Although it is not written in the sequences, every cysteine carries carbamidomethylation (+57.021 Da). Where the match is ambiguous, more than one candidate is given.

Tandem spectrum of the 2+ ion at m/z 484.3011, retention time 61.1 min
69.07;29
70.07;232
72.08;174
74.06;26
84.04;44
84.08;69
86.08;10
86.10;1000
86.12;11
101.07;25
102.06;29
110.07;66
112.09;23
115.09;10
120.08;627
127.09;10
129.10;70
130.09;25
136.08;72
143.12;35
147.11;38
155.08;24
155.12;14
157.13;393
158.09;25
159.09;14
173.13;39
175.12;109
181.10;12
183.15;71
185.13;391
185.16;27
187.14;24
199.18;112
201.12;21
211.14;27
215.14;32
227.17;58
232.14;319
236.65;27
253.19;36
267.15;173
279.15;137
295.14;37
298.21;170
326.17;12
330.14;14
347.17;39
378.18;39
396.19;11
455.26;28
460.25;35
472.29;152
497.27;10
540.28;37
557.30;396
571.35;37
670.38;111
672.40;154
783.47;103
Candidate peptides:
  AIILPLDGR: very high, 99%
Mods: none
Mass error: +1.5 ppm
Matched intensity: 63%
Bond coverage: 7 of 8
Protein: glycine--tRNA ligase (PANT1444_LOCUS16944, A0A7S0HU55)
Residues: 542-550
Taxon: Phaeocystis antarctica
Peak labels:
86.10  Imm-L/I
557.30  y5
157.13  a2
185.13  b2
232.14  y2
70.07  Imm-P
298.21  b3
279.15  y5^2
199.18  internal-II-CO
670.38  y6
175.12  y1
783.47  y7
183.15  internal-LP-CO
227.17  internal-II
347.17  y3
540.28  y5-NH3
460.25  y4
211.14  internal-LP
158.09  y1-NH3
112.09  Imm-R-NH3
330.14  y3-NH3
326.17  internal-PLD

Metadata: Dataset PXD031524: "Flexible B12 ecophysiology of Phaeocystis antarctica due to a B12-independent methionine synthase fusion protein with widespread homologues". The sample is from Phaeocystis antarctica. Protein cleavage by trypsin. Recorded on Q Exactive.